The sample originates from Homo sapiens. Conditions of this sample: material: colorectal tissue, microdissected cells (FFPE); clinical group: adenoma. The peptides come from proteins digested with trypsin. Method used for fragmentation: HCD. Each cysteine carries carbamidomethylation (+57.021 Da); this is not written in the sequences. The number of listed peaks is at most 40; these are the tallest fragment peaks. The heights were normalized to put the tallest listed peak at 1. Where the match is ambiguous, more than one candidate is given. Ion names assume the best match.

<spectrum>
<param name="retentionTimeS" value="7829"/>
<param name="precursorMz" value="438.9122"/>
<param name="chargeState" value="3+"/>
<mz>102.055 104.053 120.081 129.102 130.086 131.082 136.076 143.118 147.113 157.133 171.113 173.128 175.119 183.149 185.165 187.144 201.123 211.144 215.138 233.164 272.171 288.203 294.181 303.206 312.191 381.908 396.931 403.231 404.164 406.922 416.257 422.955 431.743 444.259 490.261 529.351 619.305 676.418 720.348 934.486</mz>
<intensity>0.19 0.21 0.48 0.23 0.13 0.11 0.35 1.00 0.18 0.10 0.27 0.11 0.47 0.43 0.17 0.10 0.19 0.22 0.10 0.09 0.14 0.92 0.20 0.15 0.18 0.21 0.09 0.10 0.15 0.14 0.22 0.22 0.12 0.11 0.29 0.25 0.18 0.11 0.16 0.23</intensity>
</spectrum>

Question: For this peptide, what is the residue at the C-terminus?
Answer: Arginine, written R.

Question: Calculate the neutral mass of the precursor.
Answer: Computed: 1313.715 Da. Method: (m/z − 1.00728) × 3.

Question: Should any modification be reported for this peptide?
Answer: Nope.

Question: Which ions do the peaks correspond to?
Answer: [(175.119, "y1 +R"), (288.203, "y2 +I"), (403.231, "y3 +D"), (490.261, "y4 +S"), (619.305, "y5 +E"), (720.348, "y6 +T"), (934.486, "y8 +TI"), (171.113, "b2 +GL"), (143.118, "a2"), (294.181, "internal PIT-H2O"), (312.191, "internal PIT"), (102.055, "E immonium")]

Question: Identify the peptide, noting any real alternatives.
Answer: GLPITITESDIR
P(correct): 99%

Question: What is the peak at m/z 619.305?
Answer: m/z 619.305: y5, the last 5 residues (ESDIR), charge 1+.

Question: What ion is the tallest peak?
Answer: The signal at m/z 143.118 corresponds to a2, namely the first 2 residues (GL), charge 1+, minus CO.

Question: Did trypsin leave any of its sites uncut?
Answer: Zero missed sites.